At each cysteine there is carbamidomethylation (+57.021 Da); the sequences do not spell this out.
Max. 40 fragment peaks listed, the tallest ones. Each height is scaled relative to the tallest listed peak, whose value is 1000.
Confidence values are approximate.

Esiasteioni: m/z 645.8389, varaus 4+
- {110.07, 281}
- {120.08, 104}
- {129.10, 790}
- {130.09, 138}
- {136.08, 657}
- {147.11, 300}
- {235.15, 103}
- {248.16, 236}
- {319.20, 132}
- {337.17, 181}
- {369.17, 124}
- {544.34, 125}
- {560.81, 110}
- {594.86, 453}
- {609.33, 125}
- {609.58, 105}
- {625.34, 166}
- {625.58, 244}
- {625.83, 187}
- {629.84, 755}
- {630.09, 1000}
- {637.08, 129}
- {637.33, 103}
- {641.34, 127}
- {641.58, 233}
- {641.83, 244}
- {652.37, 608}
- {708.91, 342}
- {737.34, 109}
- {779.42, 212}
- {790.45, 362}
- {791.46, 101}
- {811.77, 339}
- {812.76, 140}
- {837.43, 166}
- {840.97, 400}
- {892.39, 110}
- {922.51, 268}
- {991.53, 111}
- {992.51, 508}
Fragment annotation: 147.11: y1 | 248.16: y2 | 319.20: y3 | 544.34: y10++ | 594.86: y11++ | 652.37: y12++ | 708.91: y13++ | 790.45: y14++ | 840.97: y15++ | 922.51: y16++ | 779.42: y20+++ | 811.77: y21+++ | 737.34: b6 | 369.17: b6++ | 129.10: y1-H2O | 130.09: y1-NH3 | 629.84: precursor-CH4SO++++ | 641.34: precursor-H2O++++ | 641.58: precursor-NH3++++ | 110.07: immonium H | 120.08: immonium F | 136.08: immonium Y | 630.09: precursor-CH4SO++++ M+1 | 641.83: precursor-NH3++++ M+1
Candidates: {"M[+15.9949]PNQLHYTYLDTFGRPVLVATK": "99%"}
Mods: oxidation on M1 | Formula: C118H182N30O33S | Theoretical neutral mass: 2579.3206 Da | Intensity explained: 76% | Cleavages seen: 12 of 21 | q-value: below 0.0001

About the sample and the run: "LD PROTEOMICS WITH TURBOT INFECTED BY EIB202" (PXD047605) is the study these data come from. Species of origin: Scophthalmus maximus. The protease used was trypsin. Instrument: Q Exactive HF (fragmentation by HCD).